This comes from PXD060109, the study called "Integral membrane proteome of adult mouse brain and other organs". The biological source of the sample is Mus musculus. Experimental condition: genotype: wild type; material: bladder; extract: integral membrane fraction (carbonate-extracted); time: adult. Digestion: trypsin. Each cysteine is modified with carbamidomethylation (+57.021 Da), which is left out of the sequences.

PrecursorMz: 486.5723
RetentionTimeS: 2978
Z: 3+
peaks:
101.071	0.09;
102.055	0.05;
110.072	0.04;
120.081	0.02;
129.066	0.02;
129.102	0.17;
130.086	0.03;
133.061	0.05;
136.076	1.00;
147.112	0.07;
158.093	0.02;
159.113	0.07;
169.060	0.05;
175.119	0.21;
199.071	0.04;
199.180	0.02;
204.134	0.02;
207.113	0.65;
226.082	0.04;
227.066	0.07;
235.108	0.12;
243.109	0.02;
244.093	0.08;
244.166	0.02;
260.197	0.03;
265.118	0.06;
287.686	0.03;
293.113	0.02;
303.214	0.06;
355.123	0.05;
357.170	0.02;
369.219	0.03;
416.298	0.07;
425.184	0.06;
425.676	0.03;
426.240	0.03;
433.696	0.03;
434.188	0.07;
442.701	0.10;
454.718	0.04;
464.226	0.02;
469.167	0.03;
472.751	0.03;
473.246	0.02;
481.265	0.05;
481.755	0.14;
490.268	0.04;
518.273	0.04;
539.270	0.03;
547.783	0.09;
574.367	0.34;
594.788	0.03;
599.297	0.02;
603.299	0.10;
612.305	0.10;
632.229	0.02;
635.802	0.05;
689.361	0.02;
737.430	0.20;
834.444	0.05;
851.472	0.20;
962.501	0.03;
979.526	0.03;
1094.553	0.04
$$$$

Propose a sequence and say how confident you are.
AYEDQNYSALKR [99%]

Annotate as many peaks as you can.
175.119 (y(1)), 303.214 (y(2)), 416.298 (y(3)), 574.367 (y(5)), 287.686 (y(5)++), 737.430 (y(6)), 369.219 (y(6)++), 851.472 (y(7)), 426.240 (y(7)++), 979.526 (y(8)), 490.268 (y(8)++), 1094.553 (y(9)), 547.783 (y(9)++), 612.305 (y(10)++), 235.108 (b(2)), 158.093 (y(1)-NH3), 834.444 (y(7)-NH3), 962.501 (y(8)-NH3), 481.265 (y(8)-H2O++), 481.755 (y(8)-NH3++), 539.270 (y(9)-NH3++), 603.299 (y(10)-H2O++), 207.113 (a(2)), 243.109 (internal QN), 244.093 (internal DQ), 265.118 (internal YE-CO), 293.113 (internal YE), 101.071 (imm(Q)), 102.055 (imm(E)), 136.076 (imm(Y))